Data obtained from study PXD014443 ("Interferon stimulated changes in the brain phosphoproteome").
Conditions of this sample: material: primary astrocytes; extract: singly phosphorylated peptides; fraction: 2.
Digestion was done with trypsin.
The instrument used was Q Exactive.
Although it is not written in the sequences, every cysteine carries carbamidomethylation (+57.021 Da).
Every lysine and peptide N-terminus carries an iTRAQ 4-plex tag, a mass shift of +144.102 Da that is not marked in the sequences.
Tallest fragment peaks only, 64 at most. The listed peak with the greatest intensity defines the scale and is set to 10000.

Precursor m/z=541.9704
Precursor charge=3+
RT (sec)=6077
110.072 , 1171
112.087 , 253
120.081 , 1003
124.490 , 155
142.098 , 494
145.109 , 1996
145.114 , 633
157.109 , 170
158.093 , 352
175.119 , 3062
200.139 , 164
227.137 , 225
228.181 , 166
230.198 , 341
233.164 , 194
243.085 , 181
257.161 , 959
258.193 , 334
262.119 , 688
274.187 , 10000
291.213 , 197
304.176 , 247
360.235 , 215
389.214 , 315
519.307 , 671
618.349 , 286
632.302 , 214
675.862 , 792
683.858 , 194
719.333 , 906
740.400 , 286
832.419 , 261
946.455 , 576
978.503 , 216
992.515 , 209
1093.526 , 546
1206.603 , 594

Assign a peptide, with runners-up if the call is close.
LFNLSKEDDVR
Confidence: 99%

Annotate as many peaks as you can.
imm. R-NH3 (112.087); imm. F (120.081); tag ion (145.109); y1-H2O (157.109); y1-NH3 (158.093); y1 (175.119); a1 (230.198); y2-NH3 (257.161); b1 (258.193); internal FN (262.119); y2 (274.187); internal SK (360.235); y3 (389.214); b3 (519.307); b8++ (618.349); internal KEDD (632.302); b9++ (675.862); y10++ (683.858); y7 (992.515)